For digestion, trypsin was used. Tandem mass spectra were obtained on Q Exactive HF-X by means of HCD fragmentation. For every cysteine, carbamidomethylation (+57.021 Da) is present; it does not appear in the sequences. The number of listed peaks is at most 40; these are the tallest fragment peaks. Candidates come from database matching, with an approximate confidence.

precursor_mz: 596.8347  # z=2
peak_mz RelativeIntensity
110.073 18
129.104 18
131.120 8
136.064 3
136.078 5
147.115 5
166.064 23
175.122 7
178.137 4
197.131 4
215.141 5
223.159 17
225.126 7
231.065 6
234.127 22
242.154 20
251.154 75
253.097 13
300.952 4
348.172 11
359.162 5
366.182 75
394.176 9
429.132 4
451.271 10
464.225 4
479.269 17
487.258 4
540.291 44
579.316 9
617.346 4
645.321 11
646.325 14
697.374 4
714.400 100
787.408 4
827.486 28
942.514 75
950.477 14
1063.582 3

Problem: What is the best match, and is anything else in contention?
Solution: LHDIPNTVQR (confidence 0.99)

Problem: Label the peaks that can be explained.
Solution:
| m/z | ion |
|---|---|
| 110.073 | immonium H |
| 175.122 | y1+ |
| 223.159 | a2+ |
| 251.154 | b2+ |
| 253.097 | int. HD |
| 348.172 | b3-H2O+ |
| 366.182 | b3+ |
| 451.271 | a4+ |
| 479.269 | b4+ |
| 540.291 | y9++ |
| 617.346 | y5+ |
| 697.374 | y6-NH3+ |
| 714.400 | y6+ |
| 827.486 | y7+ |
| 942.514 | y8+ |